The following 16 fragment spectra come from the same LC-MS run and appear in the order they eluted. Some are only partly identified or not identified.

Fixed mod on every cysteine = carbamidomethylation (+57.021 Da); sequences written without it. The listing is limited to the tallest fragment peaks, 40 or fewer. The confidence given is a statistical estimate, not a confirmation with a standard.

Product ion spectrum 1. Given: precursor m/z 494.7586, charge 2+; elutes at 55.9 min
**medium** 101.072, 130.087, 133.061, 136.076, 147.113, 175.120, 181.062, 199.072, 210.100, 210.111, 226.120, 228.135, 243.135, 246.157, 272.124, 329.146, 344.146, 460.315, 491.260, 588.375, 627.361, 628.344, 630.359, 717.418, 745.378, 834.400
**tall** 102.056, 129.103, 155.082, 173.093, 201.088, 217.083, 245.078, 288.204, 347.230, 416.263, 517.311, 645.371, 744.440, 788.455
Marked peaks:
101.072 imm. Q
102.056 imm. E
175.120 y1
217.083 a2
228.135 int VQ
245.078 b2
246.157 y2
344.146 b3
416.263 y4
517.311 y5
627.361 y6-H2O
628.344 y6-NH3
645.371 y6
744.440 y7
Suggested sequence: DEVQTGLAR, high
Precursor error: +4.2 ppm
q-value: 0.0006
Residues whose order the peaks leave open: D1-E2, G6-L7

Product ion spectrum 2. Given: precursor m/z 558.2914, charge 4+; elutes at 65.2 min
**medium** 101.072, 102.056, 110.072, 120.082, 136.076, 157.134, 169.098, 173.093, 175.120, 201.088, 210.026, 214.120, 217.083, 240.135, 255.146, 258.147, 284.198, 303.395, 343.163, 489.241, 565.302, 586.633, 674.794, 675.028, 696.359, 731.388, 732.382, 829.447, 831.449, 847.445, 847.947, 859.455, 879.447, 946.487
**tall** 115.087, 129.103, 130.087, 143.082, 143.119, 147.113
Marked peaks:
102.056 imm. E
115.087 a2
120.082 imm. F
129.103 y1-H2O
130.087 y1-NH3
136.076 imm. Y
143.082 b2
147.113 y1
214.120 b3
343.163 b4
586.633 y15+++
847.445 y15-CH4SO++
847.947 y15-CH4SO++ M+1
879.447 y15++
Suggested sequence: AAAEKPAGRPM(ox)RYPYTFSAK picked at isotope +2, fairly high
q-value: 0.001
Residues whose order the peaks leave open: P6-A19

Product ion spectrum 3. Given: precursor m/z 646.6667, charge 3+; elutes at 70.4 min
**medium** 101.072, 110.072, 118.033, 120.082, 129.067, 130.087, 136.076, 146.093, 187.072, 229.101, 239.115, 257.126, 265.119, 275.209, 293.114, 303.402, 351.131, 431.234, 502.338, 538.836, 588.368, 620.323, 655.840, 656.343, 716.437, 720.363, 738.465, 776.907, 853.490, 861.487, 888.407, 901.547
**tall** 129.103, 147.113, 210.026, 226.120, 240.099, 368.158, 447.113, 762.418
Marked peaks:
101.072 a1
110.072 imm. H
129.103 y1-H2O
130.087 y1-NH3
147.113 y1
239.115 b2-H2O
240.099 b2-NH3
257.126 b2
275.209 y2
368.158 b3-NH3
502.338 y4
620.323 y11++
655.840 y12++
656.343 y12++ M+1
716.437 y6
720.363 y13++
776.907 y14++
853.490 y7
Suggested sequence: QQQLEAGEEAHDVLNKK picked at isotope +1, high
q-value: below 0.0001
Residues whose order the peaks leave open: G7-A10, D12-V13, L14-N15

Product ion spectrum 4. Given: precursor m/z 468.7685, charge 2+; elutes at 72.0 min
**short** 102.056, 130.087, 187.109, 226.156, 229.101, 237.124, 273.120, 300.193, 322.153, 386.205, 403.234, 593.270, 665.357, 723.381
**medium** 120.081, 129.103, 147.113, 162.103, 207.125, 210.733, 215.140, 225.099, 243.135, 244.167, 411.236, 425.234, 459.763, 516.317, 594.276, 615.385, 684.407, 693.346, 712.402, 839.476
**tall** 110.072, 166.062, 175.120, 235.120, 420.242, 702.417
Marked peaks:
110.072 imm. H
175.120 y1
187.109 int SV
207.125 a2
225.099 int HS
235.120 b2
273.120 y2-NH3
300.193 int SVI
322.153 b3
386.205 y3-NH3
403.234 y3
411.236 y7-H2O++
420.242 y7++
459.763 precursor-H2O++
516.317 y4
615.385 y5
684.407 y6-H2O
702.417 y6
839.476 y7
Suggested sequence: PHSVIIDR, high
Precursor error: +3.8 ppm
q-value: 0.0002
Residues whose order the peaks leave open: I6-D7

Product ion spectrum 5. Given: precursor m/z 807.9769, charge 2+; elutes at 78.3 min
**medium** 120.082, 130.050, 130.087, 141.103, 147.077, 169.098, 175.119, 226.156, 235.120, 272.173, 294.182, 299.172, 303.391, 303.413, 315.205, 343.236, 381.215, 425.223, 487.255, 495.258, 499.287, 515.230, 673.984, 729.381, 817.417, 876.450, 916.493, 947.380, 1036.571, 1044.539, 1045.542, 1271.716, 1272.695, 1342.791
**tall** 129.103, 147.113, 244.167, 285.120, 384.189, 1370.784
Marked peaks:
129.103 y1-H2O
130.087 y1-NH3
147.113 y1
226.156 y2-H2O
244.167 y2
343.236 y3
1271.716 b11
1342.791 a12
1370.784 b12
Suggested sequence: EYKGITRPNIVVPK picked at isotope +1, low

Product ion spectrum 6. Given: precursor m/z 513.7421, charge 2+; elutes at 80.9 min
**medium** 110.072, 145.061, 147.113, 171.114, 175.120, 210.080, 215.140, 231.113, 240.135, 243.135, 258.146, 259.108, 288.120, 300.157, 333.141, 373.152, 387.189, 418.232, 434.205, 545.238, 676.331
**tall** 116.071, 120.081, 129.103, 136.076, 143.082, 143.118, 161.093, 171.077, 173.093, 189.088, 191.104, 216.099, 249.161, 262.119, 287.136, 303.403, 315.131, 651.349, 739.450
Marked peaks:
120.081 imm. F
143.118 int GI-CO
145.061 int SG
161.093 a2
171.077 b2-H2O
171.114 int GI
173.093 y2-H2O
189.088 b2
191.104 y2
215.140 int IE-CO
216.099 int NT
240.135 int SGI-H2O
243.135 int IE
258.146 int SGI
262.119 int FN
287.136 y3-H2O
288.120 y3-NH3
300.157 int GIE
315.131 b4-H2O
333.141 b4
387.189 int SGIE
434.205 y4-H2O
676.331 y6-H2O
Suggested sequence: TSSGIEFNTA, medium

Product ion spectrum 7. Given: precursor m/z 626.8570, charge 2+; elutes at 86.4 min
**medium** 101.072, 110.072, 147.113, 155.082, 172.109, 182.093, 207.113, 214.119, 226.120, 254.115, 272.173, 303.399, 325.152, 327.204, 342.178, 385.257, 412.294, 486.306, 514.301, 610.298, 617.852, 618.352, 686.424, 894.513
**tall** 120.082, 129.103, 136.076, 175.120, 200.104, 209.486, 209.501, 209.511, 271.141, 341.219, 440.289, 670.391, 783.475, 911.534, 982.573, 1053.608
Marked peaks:
101.072 a1
172.109 a2
175.120 y1
182.093 b2-H2O
200.104 b2
214.119 int AAA
254.115 b3-NH3
271.141 b3
272.173 y2
325.152 b4-NH3
342.178 b4
385.257 y3
514.301 y4
617.852 precursor-H2O++
618.352 precursor-H2O++ M+1
670.391 y6
783.475 y7
894.513 y8-NH3
911.534 y8
982.573 y9
1053.608 y10
Suggested sequence: QAAAQIGVEIPR, high
Precursor error: +4.7 ppm
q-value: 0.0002
Residues whose order the peaks leave open: Q1-A2, G7-V8

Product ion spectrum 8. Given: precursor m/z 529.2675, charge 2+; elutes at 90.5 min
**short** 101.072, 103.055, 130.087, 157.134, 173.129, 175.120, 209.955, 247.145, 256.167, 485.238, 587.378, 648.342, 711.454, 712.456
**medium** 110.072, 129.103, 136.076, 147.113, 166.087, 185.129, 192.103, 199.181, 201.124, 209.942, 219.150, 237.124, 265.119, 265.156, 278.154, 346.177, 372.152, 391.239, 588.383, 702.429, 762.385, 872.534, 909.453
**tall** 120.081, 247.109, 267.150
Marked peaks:
101.072 imm. Q
120.081 imm. F
129.103 y1-H2O
130.087 y1-NH3
147.113 y1
267.150 a2
278.154 y2
372.152 int NEQ
391.239 y3
485.238 int NEQI
648.342 y5
762.385 y6
909.453 y7
Suggested sequence: FFNEQIMK picked at isotope +1, high
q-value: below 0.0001
Residues whose order the peaks leave open: E4-Q5

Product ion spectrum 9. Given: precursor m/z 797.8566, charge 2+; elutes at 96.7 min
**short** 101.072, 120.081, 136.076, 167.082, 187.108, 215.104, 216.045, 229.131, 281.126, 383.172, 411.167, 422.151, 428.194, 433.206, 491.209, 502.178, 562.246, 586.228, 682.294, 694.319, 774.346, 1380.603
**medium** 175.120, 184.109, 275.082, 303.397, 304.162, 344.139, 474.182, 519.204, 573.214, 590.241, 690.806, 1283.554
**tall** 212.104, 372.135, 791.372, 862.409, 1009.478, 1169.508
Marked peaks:
120.081 imm. F
175.120 y1
184.109 int PN-CO
187.108 a2
212.104 int PN
215.104 b2
275.082 int NC
304.162 y2
372.135 int PNC
422.151 int NCF
433.206 y3
519.204 int PNCF
586.228 b5
590.241 int PNCFA
682.294 y11-NH3++
690.806 y11++
694.319 y5
774.346 y6-NH3
791.372 y6
862.409 y7
1009.478 y8
1169.508 y9
1283.554 y10
1380.603 y11
Suggested sequence: VDPNCFAPNFEER, high
Precursor error: +6.6 ppm
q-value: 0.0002
Residues whose order the peaks leave open: V1-D2, N9-F10

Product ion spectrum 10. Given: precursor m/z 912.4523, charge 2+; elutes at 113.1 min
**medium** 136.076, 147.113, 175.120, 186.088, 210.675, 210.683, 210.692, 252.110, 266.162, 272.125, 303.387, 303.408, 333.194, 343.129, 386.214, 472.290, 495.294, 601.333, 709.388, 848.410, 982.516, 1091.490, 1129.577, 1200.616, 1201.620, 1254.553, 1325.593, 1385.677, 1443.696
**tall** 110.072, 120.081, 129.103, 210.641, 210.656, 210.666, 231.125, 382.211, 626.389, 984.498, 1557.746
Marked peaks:
110.072 imm. H
120.081 imm. F
175.120 y1
266.162 b2
982.516 y9
1129.577 y10
1200.616 y11
1201.620 y11 M+1
1443.696 y13
1557.746 y14
Suggested sequence: KHNNEAFAGFFSQIGR picked at isotope +1, medium; KHN(deam)NEAFAGFFSQIGR, very low

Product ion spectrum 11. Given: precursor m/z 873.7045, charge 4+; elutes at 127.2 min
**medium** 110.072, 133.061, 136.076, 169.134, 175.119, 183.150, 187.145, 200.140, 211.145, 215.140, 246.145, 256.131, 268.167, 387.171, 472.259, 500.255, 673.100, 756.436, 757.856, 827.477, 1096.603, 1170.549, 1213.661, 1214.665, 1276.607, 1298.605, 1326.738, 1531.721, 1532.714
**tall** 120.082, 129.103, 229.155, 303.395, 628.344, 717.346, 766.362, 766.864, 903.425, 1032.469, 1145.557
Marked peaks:
110.072 imm. H
120.082 imm. F
175.119 y1
183.150 a2
211.145 b2
256.131 int PGT
628.344 y5
756.436 y6
827.477 y7
1096.603 y20++
1170.549 b11
1213.661 y11
1214.665 y11 M+1
1298.605 b12
1326.738 y12
Suggested sequence: LPAATSTHEDFQPGTLFHNVLGDTIAKPEQVR picked at isotope +2, fairly high
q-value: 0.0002
Residues whose order the peaks leave open: L1-P2, A3-F11, P13-V20, G22-I25, P28-V31

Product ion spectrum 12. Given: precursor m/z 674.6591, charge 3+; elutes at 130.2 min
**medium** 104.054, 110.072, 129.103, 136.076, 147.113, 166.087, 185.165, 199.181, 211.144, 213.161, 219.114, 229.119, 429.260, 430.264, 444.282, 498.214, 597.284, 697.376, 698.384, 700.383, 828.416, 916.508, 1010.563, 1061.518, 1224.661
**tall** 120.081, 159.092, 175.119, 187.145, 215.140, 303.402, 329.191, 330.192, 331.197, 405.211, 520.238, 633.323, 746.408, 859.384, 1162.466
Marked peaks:
104.054 imm. M
110.072 imm. H
120.081 imm. F
175.119 y1
229.119 int LD
405.211 y3
498.214 b4
520.238 y4
597.284 b5
633.323 y5
746.408 y6
859.384 b7
916.508 y8
1162.466 b10
Suggested sequence: VTHCVFDMDGLLLDTER picked at isotope +1, high
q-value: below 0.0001
Residues whose order the peaks leave open: V1-C4, F6-D7, M8-D9, T15-E16

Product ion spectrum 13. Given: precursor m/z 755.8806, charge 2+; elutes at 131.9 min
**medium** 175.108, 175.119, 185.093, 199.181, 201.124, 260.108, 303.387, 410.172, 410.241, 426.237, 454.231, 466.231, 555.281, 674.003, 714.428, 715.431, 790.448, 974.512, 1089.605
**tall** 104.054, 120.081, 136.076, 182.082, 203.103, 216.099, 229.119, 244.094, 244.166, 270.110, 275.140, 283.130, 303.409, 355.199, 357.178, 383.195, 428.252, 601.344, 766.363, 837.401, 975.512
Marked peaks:
120.081 imm. F
136.076 imm. Y
175.108 int TT-CO
182.082 y1
185.093 int TT-H2O
203.103 int TT
216.099 a2
244.094 b2
270.110 int PDG
283.130 y2
357.178 b3
383.195 int PDGI
766.363 y7
837.401 y8
Suggested sequence: NEILGFAPDGITTY, medium

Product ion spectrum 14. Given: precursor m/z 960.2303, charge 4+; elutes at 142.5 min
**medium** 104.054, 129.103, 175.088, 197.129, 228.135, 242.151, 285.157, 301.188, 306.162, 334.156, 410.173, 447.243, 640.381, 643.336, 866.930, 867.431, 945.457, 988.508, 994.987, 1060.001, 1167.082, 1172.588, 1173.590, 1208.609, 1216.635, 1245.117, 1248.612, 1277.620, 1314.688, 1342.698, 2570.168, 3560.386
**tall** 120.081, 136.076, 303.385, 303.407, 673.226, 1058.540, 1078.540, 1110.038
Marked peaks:
104.054 imm. M
120.081 imm. F
129.103 y1-H2O
136.076 imm. Y
285.157 int NLG
301.188 y3
643.336 b12++
866.930 y14++
867.431 y14++ M+1
945.457 b9
988.508 y25+++
994.987 y16++
1058.540 b10
1110.038 y18++
1172.588 b11
1173.590 b11 M+1
1314.688 a13
1342.698 b13
Suggested sequence: N(deam)GTTLKEEAINLGYLTEQQFNDWVRPEQM(ox)LGPK picked at isotope +1, fairly high
Residues whose order the peaks leave open: N1-E8, Y14-L15, T16-E17, F20-L30, G31-K33

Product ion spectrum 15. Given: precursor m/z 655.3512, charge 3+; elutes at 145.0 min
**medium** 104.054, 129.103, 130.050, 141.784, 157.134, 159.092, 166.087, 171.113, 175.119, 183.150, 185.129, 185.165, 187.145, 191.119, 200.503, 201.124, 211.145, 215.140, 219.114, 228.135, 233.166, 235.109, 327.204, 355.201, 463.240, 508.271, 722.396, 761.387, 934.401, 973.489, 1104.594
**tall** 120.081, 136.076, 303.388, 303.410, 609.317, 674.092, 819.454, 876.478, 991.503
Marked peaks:
120.081 imm. F
159.092 imm. W
175.119 y1
183.150 int PI-CO
187.145 int IT-CO
191.119 a2
211.145 int PI
215.140 int IT
219.114 b2
228.135 int LN
327.204 int VLN
508.271 y3
609.317 y4
722.396 y5
761.387 b7
819.454 y6
876.478 y7
973.489 y8-H2O
991.503 y8
1104.594 y9
Suggested sequence: FAESVLNVIDGPITWFR, high
Precursor error: +5.8 ppm
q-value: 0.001
Residues whose order the peaks leave open: F1-A2, E3-N7, W15-F16

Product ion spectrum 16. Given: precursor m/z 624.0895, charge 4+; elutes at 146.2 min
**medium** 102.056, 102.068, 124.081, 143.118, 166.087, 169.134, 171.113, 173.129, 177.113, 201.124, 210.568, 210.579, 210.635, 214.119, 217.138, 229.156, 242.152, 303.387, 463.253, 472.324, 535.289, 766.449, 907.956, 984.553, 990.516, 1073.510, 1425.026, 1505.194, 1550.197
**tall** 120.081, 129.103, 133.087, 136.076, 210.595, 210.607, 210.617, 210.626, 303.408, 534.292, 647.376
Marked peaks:
102.056 imm. E
129.103 a2
136.076 imm. Y
201.124 y2-NH3
214.119 b3
463.253 y5
534.292 y6
647.376 y7
990.516 y10
Suggested sequence: GVGLTLIEVAEGYTVDDIIASTGAK picked at isotope +1, low

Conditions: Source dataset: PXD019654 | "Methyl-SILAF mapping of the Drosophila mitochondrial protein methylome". The sample was sourced from Drosophila melanogaster. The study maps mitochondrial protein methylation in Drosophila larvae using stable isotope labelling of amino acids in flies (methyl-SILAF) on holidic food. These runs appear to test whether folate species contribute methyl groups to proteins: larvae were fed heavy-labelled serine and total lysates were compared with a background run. Peptides were generated by digestion with trypsin. Fragmentation by HCD.